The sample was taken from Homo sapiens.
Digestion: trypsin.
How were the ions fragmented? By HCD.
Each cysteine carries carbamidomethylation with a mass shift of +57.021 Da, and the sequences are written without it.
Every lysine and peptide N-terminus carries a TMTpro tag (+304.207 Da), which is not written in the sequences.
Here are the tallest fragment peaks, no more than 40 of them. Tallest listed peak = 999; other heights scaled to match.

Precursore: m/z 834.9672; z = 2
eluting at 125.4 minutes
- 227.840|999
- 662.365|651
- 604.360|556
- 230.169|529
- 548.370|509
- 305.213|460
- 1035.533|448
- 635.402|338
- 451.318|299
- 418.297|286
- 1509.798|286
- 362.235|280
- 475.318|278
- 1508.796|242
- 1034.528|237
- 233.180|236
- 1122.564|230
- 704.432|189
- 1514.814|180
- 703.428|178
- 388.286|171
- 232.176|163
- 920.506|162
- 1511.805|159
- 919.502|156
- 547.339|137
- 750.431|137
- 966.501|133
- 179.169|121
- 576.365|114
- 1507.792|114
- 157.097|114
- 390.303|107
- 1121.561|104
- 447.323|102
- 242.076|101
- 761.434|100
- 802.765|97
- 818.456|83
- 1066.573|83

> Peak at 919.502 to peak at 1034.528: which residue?
The residue mass of aspartate (D) is 115.027, which matches the gap of 115.026.

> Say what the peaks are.
305.213 [cleaved tag] | 362.235 [b1] | 447.323 [a2] | 451.318 [y1] | 475.318 [b2] | 548.370 [y2] | 576.365 [a3] | 604.360 [b3] | 635.402 [y3] | 703.428 [b4] | 750.431 [y4] | 919.502 [b6] | 920.506 [b6 13C] | 966.501 [y6] | 1034.528 [b7] | 1121.561 [b8]

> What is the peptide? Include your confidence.
GLEVTDDSPK
Chance of being right: 0.99

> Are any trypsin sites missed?
No site was missed.

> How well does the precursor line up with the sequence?
We calculate m/z 834.9686, so the error is -1.7 ppm.

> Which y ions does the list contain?
y1, y2, y3, y4 and y6.

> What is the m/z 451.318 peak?
mz=451.318; ion=y1; description=the last residue (K), charge 1+